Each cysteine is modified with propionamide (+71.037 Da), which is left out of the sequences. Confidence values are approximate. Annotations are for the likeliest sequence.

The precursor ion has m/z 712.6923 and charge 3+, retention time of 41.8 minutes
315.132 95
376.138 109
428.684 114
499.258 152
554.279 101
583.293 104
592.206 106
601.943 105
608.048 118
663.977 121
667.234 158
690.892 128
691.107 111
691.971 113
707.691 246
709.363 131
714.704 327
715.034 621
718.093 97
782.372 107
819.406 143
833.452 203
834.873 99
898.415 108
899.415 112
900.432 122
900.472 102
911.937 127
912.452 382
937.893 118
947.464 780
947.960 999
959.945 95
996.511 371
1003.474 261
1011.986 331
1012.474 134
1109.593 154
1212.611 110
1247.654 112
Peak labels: {"y14^2": 819.406, "y8": 833.452, "y16^2": 911.937, "y17^2": 947.464, "y17^2+i": 947.960, "y9": 996.511, "y18-NH3^2": 1003.474, "y18^2": 1011.986, "y10": 1109.593}
ID: IEAGQYNNHLYGTSVQSVR
Confidence: 90%
PTMs: none; Formula: C92H142N28O31; Cleavages seen: 7 of 18; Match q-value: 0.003; Observed mass: 2135.055 Da

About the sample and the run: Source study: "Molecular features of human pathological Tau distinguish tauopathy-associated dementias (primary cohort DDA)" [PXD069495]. The sample is from Homo sapiens. Conditions of this sample: material: cerebral cortex; clinical group: Alzheimer disease; extract: sarkosyl-insoluble fraction. Digest: trypsin. The instrument was timsTOF Pro.